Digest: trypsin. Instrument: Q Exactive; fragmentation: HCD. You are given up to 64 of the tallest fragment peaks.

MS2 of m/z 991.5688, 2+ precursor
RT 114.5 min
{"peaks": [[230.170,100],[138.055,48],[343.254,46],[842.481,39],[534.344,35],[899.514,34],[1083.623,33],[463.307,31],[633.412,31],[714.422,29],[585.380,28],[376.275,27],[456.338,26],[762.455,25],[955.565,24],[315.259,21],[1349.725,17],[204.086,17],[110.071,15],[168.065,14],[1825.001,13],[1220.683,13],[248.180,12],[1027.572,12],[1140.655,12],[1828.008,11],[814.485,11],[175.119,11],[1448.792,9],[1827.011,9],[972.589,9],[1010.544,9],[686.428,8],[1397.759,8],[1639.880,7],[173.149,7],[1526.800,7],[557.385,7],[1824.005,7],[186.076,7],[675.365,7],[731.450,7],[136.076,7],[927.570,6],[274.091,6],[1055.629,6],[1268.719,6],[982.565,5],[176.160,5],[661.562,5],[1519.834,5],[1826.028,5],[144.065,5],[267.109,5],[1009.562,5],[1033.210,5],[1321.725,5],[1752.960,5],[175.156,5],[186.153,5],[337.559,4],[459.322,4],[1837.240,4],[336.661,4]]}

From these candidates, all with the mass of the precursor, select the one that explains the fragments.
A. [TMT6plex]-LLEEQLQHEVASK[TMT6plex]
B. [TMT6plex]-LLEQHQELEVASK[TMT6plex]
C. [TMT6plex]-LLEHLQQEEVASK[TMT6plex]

Selected: A, [TMT6plex]-LLEEQLQHEVASK[TMT6plex].

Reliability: firm
Peak labels: 376.28 is y1 | 463.31 is y2 | 534.34 is y3 | 633.41 is y4 | 762.46 is y5 | 899.51 is y6 | 1027.57 is y7 | 1140.66 is y8 | 1268.72 is y9 | 1397.76 is y10 | 1526.80 is y11 | 1639.88 is y12 | 343.25 is b1 | 456.34 is b2 | 585.38 is b3 | 714.42 is b4 | 842.48 is b5 | 955.57 is b6 | 1083.62 is b7 | 1220.68 is b8 | 1349.73 is b9 | 675.37 is b9 2+ | 1448.79 is b10 | 1519.83 is b11 | 1009.56 is y7-H2O | 1010.54 is y7-NH3 | 315.26 is a1 | 557.39 is a3 | 686.43 is a4 | 814.49 is a5 | 927.57 is a6 | 1055.63 is a7 | 1321.73 is a9 | 982.57 is prec-H2O 2+ | 267.11 is int. HE | 110.07 is imm(H) | 230.17 is intact tag